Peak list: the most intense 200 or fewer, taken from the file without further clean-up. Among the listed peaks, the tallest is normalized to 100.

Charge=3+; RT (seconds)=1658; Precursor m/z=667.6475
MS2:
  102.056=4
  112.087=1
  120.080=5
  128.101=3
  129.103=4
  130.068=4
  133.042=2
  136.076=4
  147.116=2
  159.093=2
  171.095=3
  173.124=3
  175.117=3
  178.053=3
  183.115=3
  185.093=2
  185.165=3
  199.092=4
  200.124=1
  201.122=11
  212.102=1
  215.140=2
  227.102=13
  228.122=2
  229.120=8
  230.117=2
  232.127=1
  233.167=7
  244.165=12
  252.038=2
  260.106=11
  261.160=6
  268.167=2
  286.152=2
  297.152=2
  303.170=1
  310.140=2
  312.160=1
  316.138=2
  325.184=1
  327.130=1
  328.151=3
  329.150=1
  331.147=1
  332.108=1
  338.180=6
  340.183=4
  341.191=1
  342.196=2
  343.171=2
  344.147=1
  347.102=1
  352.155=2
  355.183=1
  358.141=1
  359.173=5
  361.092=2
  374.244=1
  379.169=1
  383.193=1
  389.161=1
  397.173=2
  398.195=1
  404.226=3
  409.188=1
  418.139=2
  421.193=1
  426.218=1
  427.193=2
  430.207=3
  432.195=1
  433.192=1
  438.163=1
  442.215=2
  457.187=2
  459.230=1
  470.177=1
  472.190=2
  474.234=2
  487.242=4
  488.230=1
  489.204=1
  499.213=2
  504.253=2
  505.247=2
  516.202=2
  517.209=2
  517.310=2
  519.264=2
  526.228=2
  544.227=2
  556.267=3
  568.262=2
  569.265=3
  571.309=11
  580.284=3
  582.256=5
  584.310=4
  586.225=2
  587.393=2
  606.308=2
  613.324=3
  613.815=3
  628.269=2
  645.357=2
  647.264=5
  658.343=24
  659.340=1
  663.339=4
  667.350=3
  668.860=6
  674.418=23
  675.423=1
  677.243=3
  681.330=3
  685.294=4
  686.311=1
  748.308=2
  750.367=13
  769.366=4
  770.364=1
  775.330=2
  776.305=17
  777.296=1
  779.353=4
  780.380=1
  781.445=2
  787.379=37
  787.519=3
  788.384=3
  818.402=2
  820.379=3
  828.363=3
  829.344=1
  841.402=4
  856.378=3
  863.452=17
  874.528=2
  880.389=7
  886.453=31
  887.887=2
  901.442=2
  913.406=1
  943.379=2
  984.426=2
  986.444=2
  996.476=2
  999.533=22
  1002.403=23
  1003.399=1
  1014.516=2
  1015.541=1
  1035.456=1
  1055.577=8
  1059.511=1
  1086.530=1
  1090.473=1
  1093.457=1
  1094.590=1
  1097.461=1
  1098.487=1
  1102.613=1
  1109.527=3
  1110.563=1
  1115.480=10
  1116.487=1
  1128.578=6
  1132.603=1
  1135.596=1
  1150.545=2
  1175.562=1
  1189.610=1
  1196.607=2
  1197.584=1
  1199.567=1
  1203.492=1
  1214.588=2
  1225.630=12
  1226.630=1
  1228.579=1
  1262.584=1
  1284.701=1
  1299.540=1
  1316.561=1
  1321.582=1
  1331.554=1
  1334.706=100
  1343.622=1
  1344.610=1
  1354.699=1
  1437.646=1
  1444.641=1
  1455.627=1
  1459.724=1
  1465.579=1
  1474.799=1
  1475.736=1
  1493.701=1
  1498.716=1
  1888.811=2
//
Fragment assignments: 102.056: imm. E | 129.103: y1-H2O | 133.042: imm. C(cam) | 229.120: y4-NH3++ | 244.165: y2 | 260.106: b2 | 310.140: internal-PTE-H2O | 328.151: internal-PTE | 340.183: internal-PEL | 347.102: internal-GC[Carbamidomethyl]E | 359.173: b3 | 418.139: internal-AGC[Carbamidomethyl]E | 430.207: b4 | 571.309: y5 | 613.324: y11++ | 647.264: b6 | 658.343: y6 | 748.308: a7 | 769.366: y7-H2O | 770.364: y7-H2O iso1 | 776.305: b7 | 787.379: y7 | 788.384: y7 iso1 | 886.453: y8 | 999.533: y9 | 1002.403: b9 | 1003.399: b9 iso1 | 1097.461: b10-H2O | 1110.563: y10-H2O | 1115.480: b10 | 1116.487: b10 iso1 | 1128.578: y10 | 1225.630: y11 | 1226.630: y11 iso1
Peptide call: VC[Carbamidomethyl]VAGC[Carbamidomethyl]EPELVESPTEPK
Certainty: high
Modifications: carbamidomethylation on C2 and carbamidomethylation on C6
Formula: C84H137N21O31S2
Calculated mass: 1999.9231 Da
Matched intensity: 36%
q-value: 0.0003
Measured neutral mass: 1999.921 Da

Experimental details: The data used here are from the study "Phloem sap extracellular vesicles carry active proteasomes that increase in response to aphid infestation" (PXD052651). The sample was obtained from Cucumis melo var. momordica. Recorded for this sample: material: phloem sap extracellular vesicles. Enzymatic digestion was performed using trypsin. Data acquired on TripleTOF 5600.